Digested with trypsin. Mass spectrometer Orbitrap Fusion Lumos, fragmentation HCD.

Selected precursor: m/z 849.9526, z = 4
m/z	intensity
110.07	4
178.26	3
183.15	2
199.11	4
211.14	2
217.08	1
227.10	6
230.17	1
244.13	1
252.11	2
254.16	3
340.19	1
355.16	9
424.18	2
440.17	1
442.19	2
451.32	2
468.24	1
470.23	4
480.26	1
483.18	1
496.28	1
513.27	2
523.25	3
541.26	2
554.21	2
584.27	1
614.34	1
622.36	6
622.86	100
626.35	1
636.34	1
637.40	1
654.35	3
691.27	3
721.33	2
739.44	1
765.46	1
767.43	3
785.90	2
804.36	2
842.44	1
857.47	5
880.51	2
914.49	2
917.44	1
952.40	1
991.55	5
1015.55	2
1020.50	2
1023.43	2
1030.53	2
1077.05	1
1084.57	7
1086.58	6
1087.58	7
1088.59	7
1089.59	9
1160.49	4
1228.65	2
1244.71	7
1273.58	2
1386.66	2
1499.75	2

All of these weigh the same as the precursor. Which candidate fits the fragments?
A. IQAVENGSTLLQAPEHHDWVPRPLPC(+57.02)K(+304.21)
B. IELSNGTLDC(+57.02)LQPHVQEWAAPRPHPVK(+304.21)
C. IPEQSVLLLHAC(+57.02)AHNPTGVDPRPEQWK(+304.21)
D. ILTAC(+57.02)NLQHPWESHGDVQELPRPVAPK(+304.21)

It is C, IPEQSVLLLHAC(+57.02)AHNPTGVDPRPEQWK(+304.21). b and y ions matched in the spectrum: 1 for A, 2 for B, 17 for C and 3 for D.

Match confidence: 0.99
Marked peaks:
451.32,y1
637.40,y2
765.46,y3
991.55,y5
496.28,y5(2+)
1244.71,y7
622.86,y7(2+)
857.47,y12(2+)
914.49,y13(2+)
211.14,b2
340.19,b3
468.24,b4
654.35,b6
767.43,b7
880.51,b8
842.44,b15(2+)
1077.05,b20(2+)
614.34,y7-NH3(2+)
636.34,b6-H2O
183.15,a2
626.35,a6
739.44,a7
199.11,internal PT
227.10,internal PE
252.11,internal HN
254.16,internal PR
355.16,internal PEQ
440.17,internal HAC(+57.02)A
442.19,internal PEQS
470.23,internal PTGVD
480.26,internal PRPE
483.18,internal C(+57.02)AHN
541.26,internal PEQSV
110.07,Imm-H